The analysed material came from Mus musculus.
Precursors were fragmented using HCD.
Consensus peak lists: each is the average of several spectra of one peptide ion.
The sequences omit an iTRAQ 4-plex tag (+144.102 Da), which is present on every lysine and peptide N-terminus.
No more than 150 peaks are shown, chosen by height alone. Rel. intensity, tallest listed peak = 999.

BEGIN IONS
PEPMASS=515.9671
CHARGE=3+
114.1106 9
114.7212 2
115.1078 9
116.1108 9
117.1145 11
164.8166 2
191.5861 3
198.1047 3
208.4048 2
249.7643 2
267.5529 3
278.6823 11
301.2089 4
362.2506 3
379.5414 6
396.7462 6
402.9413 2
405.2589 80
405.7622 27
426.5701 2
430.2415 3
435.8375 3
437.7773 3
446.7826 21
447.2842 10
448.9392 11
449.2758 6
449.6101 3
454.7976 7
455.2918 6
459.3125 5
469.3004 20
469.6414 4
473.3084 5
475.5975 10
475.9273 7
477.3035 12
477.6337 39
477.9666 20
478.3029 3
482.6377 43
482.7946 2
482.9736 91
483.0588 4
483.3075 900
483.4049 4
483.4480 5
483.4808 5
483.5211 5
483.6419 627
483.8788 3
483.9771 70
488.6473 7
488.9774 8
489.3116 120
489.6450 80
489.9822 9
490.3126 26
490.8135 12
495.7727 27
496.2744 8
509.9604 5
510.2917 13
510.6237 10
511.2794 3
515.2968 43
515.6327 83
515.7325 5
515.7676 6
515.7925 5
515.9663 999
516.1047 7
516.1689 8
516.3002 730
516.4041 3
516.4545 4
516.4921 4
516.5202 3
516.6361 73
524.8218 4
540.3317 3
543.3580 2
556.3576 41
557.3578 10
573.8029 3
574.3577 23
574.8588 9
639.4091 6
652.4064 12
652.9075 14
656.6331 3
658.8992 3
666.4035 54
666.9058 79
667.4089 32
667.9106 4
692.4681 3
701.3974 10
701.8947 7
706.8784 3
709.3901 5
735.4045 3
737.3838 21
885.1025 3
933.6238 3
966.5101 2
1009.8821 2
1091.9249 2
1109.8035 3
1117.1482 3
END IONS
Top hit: RVS(ph)AVPRPPAK
How sure: high
Protein match: Translocating chain-associated membrane protein 2 (Tram2, Q924Z5)
Ion assignments:
| m/z | ion |
|---|---|
| 515.9663 | prec^3+ |
| 483.3075 | prec-H3PO4^3+ |
| 516.3002 | prec^3+ M+1 |
| 405.2589 | y6^2+ |
| 556.3576 | y4 |
| 405.7622 | y6^2+ M+1 |
| 495.7727 | b7^2+ |
| 574.3577 | y10-H3PO4^2+ |
| 446.7826 | b7-H3PO4^2+ |
| 737.3838 | b5 |
| 469.3004 | b3-H3PO4 |
| 510.2917 | prec-NH3^3+ |
| 278.6823 | y4^2+ |
| 117.1145 | tag reporter |
| 510.6237 | prec-NH3^3+ M+1 |
| 557.3578 | y4 M+1 |
| 447.2842 | b7-H3PO4^2+ M+1 |
| 115.1078 | tag reporter |
| 114.1106 | tag reporter |
| 116.1108 | tag reporter |
| 574.8588 | y10-H3PO4^2+ M+1 |
| 496.2744 | b7^2+ M+1 |
| 454.7976 | y7^2+ |
| 639.4091 | b5-H3PO4 |
| 396.7462 | y6-NH3^2+ |
| 455.2918 | y7^2+ M+1 |
| 709.3901 | a5 |
| 509.9604 | prec-H2O^3+ |
| 524.8218 | y9-H3PO4^2+ |
| 301.2089 | b1 |
| 540.3317 | b4-H3PO4 |
| 362.2506 | y2 |